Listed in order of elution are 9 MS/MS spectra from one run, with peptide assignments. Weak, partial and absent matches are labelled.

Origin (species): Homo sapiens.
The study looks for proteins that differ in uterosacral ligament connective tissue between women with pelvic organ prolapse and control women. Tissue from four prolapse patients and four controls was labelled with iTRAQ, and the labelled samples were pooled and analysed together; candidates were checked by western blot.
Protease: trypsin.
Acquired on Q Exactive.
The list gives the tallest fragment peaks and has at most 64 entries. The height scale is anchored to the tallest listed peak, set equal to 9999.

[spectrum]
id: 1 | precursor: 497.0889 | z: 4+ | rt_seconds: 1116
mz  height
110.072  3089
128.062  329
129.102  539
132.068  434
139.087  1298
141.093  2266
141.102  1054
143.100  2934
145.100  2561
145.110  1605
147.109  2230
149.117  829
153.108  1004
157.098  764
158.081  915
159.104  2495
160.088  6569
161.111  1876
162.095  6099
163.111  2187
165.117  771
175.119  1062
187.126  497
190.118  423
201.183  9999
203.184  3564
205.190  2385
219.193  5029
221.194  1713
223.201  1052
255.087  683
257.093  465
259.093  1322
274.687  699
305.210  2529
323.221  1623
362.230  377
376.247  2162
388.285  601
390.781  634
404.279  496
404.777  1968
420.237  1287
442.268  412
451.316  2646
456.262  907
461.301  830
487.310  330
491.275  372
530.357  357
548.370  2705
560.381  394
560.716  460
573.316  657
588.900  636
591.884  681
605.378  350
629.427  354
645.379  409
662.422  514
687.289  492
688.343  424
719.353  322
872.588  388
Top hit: (itraq8)-AK(itraq8)PVK(itraq8)PK(itraq8) picked at isotope +1 (confidence 60%)
Marked peaks: 548.370 y2, 451.316 y1, 305.210 whole tag, 376.247 b1, 404.777 b2²⁺, 274.687 y2²⁺, 588.900 y5²⁺, 530.357 y2-H2O

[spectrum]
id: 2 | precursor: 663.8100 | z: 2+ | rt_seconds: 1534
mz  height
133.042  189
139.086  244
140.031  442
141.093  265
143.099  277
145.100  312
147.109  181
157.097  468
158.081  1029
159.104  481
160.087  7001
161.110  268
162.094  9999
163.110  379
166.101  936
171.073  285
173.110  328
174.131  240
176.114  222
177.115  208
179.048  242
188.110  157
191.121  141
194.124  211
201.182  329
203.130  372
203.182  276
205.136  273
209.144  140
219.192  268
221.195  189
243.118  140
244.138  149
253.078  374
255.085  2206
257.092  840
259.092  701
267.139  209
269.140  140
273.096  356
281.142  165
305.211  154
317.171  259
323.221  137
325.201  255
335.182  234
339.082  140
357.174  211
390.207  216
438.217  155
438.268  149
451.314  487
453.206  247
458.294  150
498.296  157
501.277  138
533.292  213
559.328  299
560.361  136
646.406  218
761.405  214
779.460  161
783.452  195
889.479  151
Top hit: (itraq8)-NNVEQVC(cam)C(cam) (confidence 35%)
Marked peaks: 179.048 y1, 761.405 b4, 533.292 b2, 133.042 C(cam) immonium, 305.211 whole tag, 889.479 b5, 339.082 y2

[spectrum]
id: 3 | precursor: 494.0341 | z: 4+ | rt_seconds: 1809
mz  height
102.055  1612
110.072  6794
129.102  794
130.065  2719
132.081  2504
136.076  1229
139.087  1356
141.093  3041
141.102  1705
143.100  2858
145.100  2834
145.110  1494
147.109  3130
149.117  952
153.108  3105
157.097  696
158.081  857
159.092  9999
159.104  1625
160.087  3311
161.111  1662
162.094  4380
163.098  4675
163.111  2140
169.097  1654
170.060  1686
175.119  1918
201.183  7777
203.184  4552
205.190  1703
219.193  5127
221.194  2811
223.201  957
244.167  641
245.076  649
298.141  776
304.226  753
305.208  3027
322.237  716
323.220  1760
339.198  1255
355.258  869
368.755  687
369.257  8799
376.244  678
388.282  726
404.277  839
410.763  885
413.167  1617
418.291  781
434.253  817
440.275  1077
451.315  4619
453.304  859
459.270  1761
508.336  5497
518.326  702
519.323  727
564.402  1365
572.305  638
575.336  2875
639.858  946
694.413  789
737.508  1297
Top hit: (itraq8)-K(itraq8)PAEDEWGK(itraq8) picked at isotope +1 (confidence 99%)
Chemical formula: C68[13C]21H142N21[15N]3O25
Cleavages seen: 6 of 8
Marked peaks: 159.092 W immonium, 369.257 b1²⁺, 508.336 y2, 451.315 y1, 305.208 whole tag, 575.336 b5²⁺, 413.167 int. PAED, 102.055 E immonium, 737.508 b1, 339.198 y3-NH3²⁺, 639.858 b6²⁺, 453.304 b3²⁺, 694.413 y3

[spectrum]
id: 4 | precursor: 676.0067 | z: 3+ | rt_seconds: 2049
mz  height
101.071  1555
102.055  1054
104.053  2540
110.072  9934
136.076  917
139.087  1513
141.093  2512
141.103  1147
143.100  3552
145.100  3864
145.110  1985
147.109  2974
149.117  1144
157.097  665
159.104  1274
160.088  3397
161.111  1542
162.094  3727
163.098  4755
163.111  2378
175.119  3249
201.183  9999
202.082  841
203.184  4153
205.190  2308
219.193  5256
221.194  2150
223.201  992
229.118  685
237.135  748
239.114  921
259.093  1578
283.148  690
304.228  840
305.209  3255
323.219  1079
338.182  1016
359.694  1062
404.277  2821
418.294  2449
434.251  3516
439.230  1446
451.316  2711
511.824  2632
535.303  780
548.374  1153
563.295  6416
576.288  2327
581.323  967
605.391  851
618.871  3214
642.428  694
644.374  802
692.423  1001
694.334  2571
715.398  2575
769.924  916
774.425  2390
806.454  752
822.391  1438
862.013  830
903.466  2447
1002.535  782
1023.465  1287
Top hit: (itraq8)-EEMQSNVEVVHTYR picked at isotope +1 (confidence 99%)
Chemical formula: C79[13C]7H137N24[15N]O29S
Cleavages seen: 11 of 13
Marked peaks: 110.072 H immonium, 563.295 b2, 434.251 b1, 175.119 y1, 694.334 b3, 104.053 M immonium, 903.466 y7, 774.425 y6, 576.288 y4, 101.071 Q immonium, 439.230 y3, 822.391 b4, 1023.465 b6, 102.055 E immonium, 338.182 y2, 136.076 Y immonium, 1002.535 y8, 535.303 a2

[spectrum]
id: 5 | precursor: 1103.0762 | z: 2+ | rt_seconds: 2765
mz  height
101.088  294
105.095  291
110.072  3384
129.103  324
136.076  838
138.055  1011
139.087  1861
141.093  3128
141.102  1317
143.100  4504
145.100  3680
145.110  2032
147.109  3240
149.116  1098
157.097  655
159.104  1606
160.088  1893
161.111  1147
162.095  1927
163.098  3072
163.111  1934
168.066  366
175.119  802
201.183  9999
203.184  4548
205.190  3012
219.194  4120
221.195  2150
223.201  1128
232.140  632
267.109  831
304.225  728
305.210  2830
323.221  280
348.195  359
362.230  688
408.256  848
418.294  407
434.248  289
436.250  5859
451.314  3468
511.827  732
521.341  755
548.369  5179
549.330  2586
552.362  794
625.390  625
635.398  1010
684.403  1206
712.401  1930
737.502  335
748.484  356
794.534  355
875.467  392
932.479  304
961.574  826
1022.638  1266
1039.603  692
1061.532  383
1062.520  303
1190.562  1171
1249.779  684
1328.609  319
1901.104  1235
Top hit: (itraq8)-MLYYGEEHELSPK(itraq8) picked at isotope +1 (confidence 99%)
Chemical formula: C86[13C]14H154N22[15N]2O29S
Cleavages seen: 11 of 12
Marked peaks: 436.250 b1, 548.369 y2, 451.314 y1, 110.072 H immonium, 305.210 whole tag, 549.330 b2, 712.401 b3, 684.403 a3, 1190.562 b7, 635.398 y3, 408.256 a1, 136.076 Y immonium, 521.341 a2, 875.467 b4, 1061.532 b6, 748.484 y4, 932.479 b5

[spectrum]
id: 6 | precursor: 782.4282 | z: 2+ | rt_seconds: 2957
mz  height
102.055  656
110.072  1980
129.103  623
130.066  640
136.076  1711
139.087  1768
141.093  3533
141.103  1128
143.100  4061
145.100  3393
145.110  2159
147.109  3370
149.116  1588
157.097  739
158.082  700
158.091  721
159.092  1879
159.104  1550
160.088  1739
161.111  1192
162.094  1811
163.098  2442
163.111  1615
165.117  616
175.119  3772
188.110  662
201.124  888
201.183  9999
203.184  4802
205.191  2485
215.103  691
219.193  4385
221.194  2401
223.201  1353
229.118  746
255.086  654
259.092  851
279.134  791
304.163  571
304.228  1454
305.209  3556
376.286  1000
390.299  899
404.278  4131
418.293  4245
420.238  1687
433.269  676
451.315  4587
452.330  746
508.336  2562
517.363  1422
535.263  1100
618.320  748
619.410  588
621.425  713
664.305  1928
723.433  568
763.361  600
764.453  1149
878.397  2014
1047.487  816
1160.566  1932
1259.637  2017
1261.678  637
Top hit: (itraq8)-VINWENVTER (confidence 60%)
Marked peaks: 404.278 b1, 175.119 y1, 1160.566 y9, 159.092 W immonium, 517.363 b2, 376.286 a1, 1047.487 y8, 618.320 y5, 158.091 y1-NH3, 102.055 E immonium, 304.163 y2

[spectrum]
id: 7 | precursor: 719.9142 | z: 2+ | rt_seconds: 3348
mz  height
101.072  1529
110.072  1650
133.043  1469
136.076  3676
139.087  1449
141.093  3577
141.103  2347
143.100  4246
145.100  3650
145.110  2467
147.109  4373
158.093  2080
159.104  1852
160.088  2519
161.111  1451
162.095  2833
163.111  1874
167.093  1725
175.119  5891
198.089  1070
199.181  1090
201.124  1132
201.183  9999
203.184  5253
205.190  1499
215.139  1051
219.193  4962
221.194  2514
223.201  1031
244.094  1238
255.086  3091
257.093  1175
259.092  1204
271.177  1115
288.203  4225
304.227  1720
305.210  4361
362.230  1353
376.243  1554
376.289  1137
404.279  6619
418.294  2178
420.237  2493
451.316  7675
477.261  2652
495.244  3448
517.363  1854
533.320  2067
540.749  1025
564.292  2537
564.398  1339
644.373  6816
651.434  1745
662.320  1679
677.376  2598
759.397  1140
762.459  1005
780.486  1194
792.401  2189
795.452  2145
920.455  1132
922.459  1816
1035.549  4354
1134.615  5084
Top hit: (itraq8)-VLYDVQELR (confidence 99%)
Chemical formula: C58[13C]7H107N16[15N]O19
Mass error: +0.3 ppm
Cleavages seen: 6 of 8
Marked peaks: 644.373 y5, 404.279 b1, 175.119 y1, 305.210 whole tag, 1035.549 y8, 288.203 y2, 136.076 Y immonium, 795.452 b4, 158.093 y1-NH3, 517.363 b2, 922.459 y7, 101.072 Q immonium, 759.397 y6, 376.289 a1, 271.177 y2-NH3

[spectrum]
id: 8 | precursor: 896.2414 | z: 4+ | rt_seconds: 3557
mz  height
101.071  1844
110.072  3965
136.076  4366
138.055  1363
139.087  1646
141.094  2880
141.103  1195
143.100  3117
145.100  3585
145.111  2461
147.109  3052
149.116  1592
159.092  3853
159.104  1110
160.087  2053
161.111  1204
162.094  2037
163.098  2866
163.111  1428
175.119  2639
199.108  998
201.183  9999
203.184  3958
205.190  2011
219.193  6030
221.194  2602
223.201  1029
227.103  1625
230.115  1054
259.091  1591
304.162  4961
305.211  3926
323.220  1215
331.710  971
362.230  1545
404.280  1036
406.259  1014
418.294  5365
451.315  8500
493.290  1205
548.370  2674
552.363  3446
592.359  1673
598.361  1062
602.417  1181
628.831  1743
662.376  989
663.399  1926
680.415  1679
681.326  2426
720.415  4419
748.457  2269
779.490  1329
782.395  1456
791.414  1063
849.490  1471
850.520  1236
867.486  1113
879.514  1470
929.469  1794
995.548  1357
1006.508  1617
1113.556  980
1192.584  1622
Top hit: (itraq8)-TSVQFQNFSPTVVHPGDLQTQLAVQTK(itraq8) picked at isotope +3 (confidence 85%)
Chemical formula: C146[13C]14H256N42[15N]2O48
Cleavages seen: 11 of 26
Marked peaks: 451.315 y1, 720.415 b4, 110.072 H immonium, 305.211 whole tag, 552.363 y2, 663.399 y3-NH3, 101.071 Q immonium, 680.415 y3, 592.359 b3, 995.548 b6, 779.490 y4, 850.520 y5, 493.290 b2, 867.486 b5, 406.259 b1, 331.710 y3-H2O²⁺

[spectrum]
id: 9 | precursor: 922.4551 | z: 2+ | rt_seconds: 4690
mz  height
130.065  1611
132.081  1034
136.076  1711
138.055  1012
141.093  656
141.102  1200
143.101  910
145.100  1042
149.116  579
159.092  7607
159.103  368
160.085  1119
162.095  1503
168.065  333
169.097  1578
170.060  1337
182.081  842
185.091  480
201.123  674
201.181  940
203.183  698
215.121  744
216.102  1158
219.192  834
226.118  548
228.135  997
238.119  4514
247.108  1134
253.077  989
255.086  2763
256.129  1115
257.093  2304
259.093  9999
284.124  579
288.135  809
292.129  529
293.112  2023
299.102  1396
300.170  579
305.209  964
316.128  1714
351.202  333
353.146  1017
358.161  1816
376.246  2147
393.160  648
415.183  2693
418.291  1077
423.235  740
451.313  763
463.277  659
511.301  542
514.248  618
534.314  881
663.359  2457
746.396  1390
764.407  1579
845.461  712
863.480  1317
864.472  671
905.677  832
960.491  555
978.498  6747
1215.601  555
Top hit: (itraq8)-ASAETVDPASLWEY picked at isotope +1 (confidence 99%)
Chemical formula: C76[13C]7H123N18[15N]O28
Cleavages seen: 8 of 13
Marked peaks: 159.092 W immonium, 978.498 b7, 238.119 int. PAS-H2O, 663.359 b4, 376.246 b1, 293.112 y2-H2O, 136.076 Y immonium, 764.407 b5, 746.396 b5-H2O, 863.480 b6, 256.129 int. PAS, 305.209 whole tag, 534.314 b3, 182.081 y1, 845.461 b6-H2O, 463.277 b2, 284.124 int. DPA, 1215.601 b10-H2O, 960.491 b7-H2O